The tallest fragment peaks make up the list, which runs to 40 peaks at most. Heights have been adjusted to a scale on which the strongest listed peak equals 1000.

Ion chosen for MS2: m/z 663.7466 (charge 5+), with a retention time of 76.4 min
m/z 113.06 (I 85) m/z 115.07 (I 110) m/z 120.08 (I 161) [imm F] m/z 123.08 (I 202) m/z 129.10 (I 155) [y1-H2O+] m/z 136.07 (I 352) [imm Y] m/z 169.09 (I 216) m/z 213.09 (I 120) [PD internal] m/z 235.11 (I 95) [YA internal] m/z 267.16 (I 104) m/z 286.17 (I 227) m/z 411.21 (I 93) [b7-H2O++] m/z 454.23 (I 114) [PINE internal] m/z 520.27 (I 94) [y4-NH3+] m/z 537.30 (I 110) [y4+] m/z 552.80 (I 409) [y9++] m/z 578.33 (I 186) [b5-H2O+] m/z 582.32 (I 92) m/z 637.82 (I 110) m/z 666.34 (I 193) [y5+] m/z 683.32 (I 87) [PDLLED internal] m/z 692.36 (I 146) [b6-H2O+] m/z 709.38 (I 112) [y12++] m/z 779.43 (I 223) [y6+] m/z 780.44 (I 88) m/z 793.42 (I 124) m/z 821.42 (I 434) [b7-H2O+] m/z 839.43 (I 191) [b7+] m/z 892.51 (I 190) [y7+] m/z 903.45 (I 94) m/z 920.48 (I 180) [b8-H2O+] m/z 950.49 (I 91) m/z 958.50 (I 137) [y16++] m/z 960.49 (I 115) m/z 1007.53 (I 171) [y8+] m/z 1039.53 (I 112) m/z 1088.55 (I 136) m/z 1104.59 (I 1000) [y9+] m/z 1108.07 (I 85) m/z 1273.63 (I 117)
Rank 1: EQKPINEVYAQVTHLFQNAPDLLEDFKK (90%)
Modifications: none
Molecular formula: C151H232N38O46
Monoisotopic mass: 3313.6983 Da
Backbone bonds with an ion: 9 of 27
Species: Saccharomyces cerevisiae
Residues the ladder does not order: E1-E7, V8-V12, T13-F16, Q17-A19, D25-K28

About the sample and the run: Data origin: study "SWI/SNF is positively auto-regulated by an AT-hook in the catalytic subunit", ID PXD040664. Organism: Saccharomyces cerevisiae. Sample conditions: material: purified SWI/SNF complex bound to nucleosomes; treatment: BS3 crosslinking; dose: 115 uM BS3; time: 2 h crosslinking. Protease: trypsin. Tandem mass spectra were obtained on LTQ Orbitrap Elite by means of HCD fragmentation.